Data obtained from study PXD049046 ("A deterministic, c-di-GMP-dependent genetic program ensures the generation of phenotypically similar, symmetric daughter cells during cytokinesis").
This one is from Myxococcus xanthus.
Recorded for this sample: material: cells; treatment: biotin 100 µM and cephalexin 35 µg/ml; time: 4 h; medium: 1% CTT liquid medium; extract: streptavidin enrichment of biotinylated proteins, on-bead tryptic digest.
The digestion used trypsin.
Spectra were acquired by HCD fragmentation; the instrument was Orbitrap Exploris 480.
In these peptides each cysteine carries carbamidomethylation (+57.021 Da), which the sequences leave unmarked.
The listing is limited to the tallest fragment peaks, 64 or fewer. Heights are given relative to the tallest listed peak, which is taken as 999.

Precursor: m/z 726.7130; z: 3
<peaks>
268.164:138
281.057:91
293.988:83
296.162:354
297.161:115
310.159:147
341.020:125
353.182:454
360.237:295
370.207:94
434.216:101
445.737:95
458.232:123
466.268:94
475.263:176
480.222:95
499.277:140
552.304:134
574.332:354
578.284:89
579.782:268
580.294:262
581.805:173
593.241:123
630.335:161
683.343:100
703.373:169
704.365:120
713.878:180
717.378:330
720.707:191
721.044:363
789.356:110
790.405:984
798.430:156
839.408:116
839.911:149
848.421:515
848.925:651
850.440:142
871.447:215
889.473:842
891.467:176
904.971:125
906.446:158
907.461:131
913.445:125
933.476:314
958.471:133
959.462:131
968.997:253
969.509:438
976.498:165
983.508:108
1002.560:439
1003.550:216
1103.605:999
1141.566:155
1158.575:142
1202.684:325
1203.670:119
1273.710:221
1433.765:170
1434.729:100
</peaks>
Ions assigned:
296.16 → b3-NH3
353.18 → b4-NH3
360.24 → y3
370.21 → b4
458.23 → y4-NH3
466.27 → b5-NH3
475.26 → y4
552.30 → y10 2+
574.33 → y5
703.37 → y6
717.38 → y13 2+
720.71 → prec-H2O 3+
721.04 → prec-NH3 3+
790.41 → y7
839.41 → y15-H2O 2+
839.91 → y15-NH3 2+
848.42 → y15 2+
848.93 → y15 2+ 13C
889.47 → y8
904.97 → y16 2+
933.48 → y17 2+
969.00 → y18 2+
1002.56 → y9
1103.61 → y10
1158.58 → b11-H2O
1202.68 → y11
1273.71 → y12
Proposed peptide: QLAGLDFCAVTLVSEVDGKR
Reliability: high
Other possibilities: none in contention
Precursor error: +1.0 ppm; Backbone bonds with an ion: 15 of 19